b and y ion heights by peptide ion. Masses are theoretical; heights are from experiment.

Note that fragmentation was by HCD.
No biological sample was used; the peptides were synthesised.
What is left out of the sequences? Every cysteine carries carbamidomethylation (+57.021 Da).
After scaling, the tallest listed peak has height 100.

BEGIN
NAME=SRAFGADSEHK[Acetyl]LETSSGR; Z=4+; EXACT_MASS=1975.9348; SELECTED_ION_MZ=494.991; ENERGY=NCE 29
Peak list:
158.092 = 2 b3++
175.119 = 8 y1
203.606 = 5 y4++
232.140 = 12 y2
244.140 = 2 b2
254.130 = 2 y5++
260.137 = 2 b5++
295.656 = 7 b6++
315.178 = 6 b3
319.172 = 45 y3
353.169 = 6 b7++
396.685 = 2 b8++
406.204 = 63 y4
462.246 = 12 b4
507.252 = 69 y5
519.267 = 43 b5
528.775 = 7 y9++
529.736 = 6 b10++
590.305 = 27 b6
614.789 = 100 b11++
636.295 = 15 y6
636.813 = 10 y11++
671.331 = 51 b12++
694.326 = 21 y12++
705.331 = 18 b7
735.852 = 31 b13++
749.379 = 10 y7
786.376 = 2 b14++
919.484 = 2 y8
921.406 = 3 b9
1058.465 = 7 b10
END

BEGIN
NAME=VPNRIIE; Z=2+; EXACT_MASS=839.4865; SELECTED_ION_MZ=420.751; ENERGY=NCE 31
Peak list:
148.060 = 18 y1
197.128 = 3 b2
234.140 = 1 b4++
261.145 = 8 y2
290.682 = 2 b5++
371.216 = 69 y6++
467.272 = 7 b4
530.330 = 6 y4
580.357 = 10 b5
644.373 = 56 y5
693.441 = 2 b6
741.425 = 100 y6
END

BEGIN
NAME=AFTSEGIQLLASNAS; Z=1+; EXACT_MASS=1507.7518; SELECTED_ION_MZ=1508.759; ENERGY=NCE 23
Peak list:
593.257 = 4 b6
675.367 = 9 y7
706.341 = 16 b7
803.426 = 36 y8
834.399 = 31 b8
947.483 = 85 b9
973.531 = 9 y10
1060.567 = 94 b10
1102.574 = 4 y11
1131.604 = 84 b11
1189.606 = 6 y12
1218.636 = 35 b12
1290.654 = 9 y13
1332.679 = 22 b13
1403.717 = 100 b14
END

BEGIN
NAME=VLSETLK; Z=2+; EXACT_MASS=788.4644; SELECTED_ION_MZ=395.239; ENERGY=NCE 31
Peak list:
147.113 = 22 y1
213.160 = 14 b2
260.197 = 19 y2
361.245 = 21 y3
490.287 = 5 y4
577.319 = 100 y5
690.403 = 47 y6
END

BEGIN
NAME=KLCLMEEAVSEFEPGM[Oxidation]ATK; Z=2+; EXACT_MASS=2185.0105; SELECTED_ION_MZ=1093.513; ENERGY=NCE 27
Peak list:
248.160 = 8 y2
319.198 = 8 y3
515.301 = 11 b4
620.307 = 100 y6
646.341 = 14 b5
749.350 = 14 y7
775.384 = 22 b6
896.418 = 19 y8
904.427 = 16 b7
975.464 = 30 b8
1025.461 = 19 y9
1074.532 = 46 b9
1112.493 = 62 y10
1161.564 = 11 b10
1211.561 = 24 y11
1282.598 = 24 y12
1290.607 = 14 b11
1411.641 = 27 y13
1437.675 = 14 b12
1540.684 = 27 y14
1566.718 = 73 b13
1671.724 = 22 y15
1720.792 = 11 b15
1784.808 = 5 y16
END